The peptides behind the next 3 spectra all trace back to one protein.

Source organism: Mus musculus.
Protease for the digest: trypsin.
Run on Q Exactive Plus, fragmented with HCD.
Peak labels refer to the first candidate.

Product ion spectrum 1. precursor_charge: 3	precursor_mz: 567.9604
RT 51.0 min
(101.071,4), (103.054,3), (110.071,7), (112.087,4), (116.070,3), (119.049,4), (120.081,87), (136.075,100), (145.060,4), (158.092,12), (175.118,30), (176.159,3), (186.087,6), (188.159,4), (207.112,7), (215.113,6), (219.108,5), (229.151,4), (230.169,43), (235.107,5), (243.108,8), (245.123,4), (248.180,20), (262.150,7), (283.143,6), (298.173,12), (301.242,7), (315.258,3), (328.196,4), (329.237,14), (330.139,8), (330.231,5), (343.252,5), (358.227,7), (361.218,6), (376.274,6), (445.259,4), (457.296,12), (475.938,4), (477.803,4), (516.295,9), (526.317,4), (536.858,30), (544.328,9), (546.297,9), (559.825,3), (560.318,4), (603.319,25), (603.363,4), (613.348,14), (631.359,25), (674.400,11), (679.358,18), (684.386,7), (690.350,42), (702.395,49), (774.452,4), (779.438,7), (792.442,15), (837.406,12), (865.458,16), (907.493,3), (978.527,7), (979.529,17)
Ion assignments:
  101.071 immonium Q
  112.087 immonium R-NH3
  120.081 immonium F
  136.075 immonium Y
  145.060 int. SG
  158.092 y1-NH3
  175.118 y1
  186.087 int. GQ
  207.112 int. AY-CO
  230.169 intact tag
  235.107 int. AY
  243.108 int. GGQ
  245.123 y2-NH3
  262.150 y2
  301.242 a1
  329.237 b1
  330.139 int. SGGQ
  361.218 y3
  457.296 b2
  526.317 b3-H2O
  544.328 b3
  546.297 y5
  603.319 y6
  603.363 a4
  613.348 b4-H2O
  631.359 b4
  674.400 a5
  684.386 b5-H2O
  690.350 y7
  702.395 b5
  865.458 b6
Peptide call: (tmt)-VQSSAYFSGGQVSR (99%)

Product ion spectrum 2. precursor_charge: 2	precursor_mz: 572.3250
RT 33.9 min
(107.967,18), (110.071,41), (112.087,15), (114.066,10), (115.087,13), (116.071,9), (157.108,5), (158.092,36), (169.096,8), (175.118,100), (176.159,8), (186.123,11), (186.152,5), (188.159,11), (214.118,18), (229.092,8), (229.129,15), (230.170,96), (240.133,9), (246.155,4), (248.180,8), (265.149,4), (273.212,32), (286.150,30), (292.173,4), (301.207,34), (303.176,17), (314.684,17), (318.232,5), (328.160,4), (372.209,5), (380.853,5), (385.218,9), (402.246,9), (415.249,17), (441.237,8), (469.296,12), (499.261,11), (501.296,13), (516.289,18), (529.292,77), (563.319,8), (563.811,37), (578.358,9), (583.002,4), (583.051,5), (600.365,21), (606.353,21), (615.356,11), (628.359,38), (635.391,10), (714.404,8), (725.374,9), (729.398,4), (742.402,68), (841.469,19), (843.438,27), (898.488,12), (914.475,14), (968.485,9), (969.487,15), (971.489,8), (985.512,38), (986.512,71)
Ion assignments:
  112.087 immonium R-NH3
  157.108 y1-H2O
  158.092 y1-NH3
  175.118 y1
  186.123 int. NV-CO
  214.118 int. NV
  229.092 int. NN
  229.129 y2-NH3
  230.170 intact tag
  246.155 y2
  273.212 a1
  286.150 y3-NH3
  301.207 b1
  303.176 y3
  328.160 int. NNV
  385.218 y4-NH3
  402.246 y4
  415.249 b2
  499.261 y5-NH3
  501.296 a3
  516.289 y5
  529.292 b3
  563.319 precursor-H2O^2
  563.811 precursor-NH3^2
  600.365 a4
  615.356 y6
  628.359 b4
  714.404 a5
  725.374 b5-NH3
  729.398 y7
  742.402 b5
  841.469 b6
  843.438 y8
  898.488 b7
Peptide call: (tmt)-ANNVNVGAR (99%)

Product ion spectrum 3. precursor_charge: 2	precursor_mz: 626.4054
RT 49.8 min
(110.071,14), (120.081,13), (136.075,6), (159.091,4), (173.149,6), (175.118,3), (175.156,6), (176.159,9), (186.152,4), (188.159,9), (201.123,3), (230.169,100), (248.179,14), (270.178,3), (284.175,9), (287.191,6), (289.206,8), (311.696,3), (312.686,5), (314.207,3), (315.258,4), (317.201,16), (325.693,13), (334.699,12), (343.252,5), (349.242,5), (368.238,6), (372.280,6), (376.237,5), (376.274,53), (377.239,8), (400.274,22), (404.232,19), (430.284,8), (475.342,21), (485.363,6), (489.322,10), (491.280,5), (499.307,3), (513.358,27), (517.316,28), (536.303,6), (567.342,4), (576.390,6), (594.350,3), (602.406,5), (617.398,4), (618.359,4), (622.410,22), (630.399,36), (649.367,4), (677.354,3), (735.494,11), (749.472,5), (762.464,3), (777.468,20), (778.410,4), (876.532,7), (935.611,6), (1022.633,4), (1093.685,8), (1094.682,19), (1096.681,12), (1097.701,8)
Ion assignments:
  120.081 immonium F
  230.169 intact tag
  289.206 a1
  314.207 int. SLL
  317.201 b1
  376.237 a2
  376.274 y1
  404.232 b2
  475.342 y2
  489.322 a3
  499.307 b3-H2O
  517.316 b3
  602.406 a4
  617.398 precursor-H2O^2
  622.410 y3
  630.399 b4
  735.494 y4
  749.472 a5
  777.468 b5
  876.532 b6
  935.611 y6
Peptide call: (tmt)-SSLLFVK(tmt) (99%)

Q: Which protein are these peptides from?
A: Ribonuclease H2 subunit B (Rnaseh2b, Q80ZV0).

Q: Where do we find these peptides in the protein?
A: SSLLFVK (33-39), ANNVNVGAR (177-185), VQSSAYFSGGQVSR (186-199).

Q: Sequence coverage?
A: 10% of the protein: 30 of 308 residues.